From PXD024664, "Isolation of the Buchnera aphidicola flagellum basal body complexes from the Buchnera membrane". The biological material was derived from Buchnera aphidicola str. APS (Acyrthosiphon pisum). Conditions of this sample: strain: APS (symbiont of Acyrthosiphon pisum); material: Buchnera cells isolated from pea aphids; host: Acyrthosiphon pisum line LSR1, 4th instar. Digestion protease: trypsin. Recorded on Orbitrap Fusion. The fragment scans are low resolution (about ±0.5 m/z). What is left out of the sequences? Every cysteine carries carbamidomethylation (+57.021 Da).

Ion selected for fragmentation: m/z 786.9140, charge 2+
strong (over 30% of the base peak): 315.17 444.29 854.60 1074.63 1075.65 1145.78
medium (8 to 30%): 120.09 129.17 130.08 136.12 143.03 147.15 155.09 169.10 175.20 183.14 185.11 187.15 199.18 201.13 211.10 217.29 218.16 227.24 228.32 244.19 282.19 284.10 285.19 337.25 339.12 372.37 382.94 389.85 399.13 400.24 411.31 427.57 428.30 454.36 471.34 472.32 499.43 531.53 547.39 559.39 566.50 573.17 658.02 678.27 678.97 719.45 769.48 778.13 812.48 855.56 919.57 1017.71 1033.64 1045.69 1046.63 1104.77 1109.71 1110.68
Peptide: CGPLAGYPVVDIGVR
Confidence: 0.99
PTMs: only the fixed ones
Monoisotopic mass: 1571.8130 Da
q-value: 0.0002
From protein: Elongation factor G (fusA, P57593)
Residues whose order the peaks leave open: C1-G2, P8-V10, I12-V14
Annotation: 1074.63 -> y10, 854.60 -> y8, 1075.65 -> y10 M+1, 315.17 -> b3, 1145.78 -> y11, 444.29 -> y4, 136.12 -> Y immonium, 400.24 -> a4, 471.34 -> a5, 855.56 -> y8 M+1, 428.30 -> b4, 1017.71 -> y9, 175.20 -> y1, 499.43 -> b5, 559.39 -> y5, 218.16 -> b2, 719.45 -> b7, 778.13 -> precursor-H2O 2+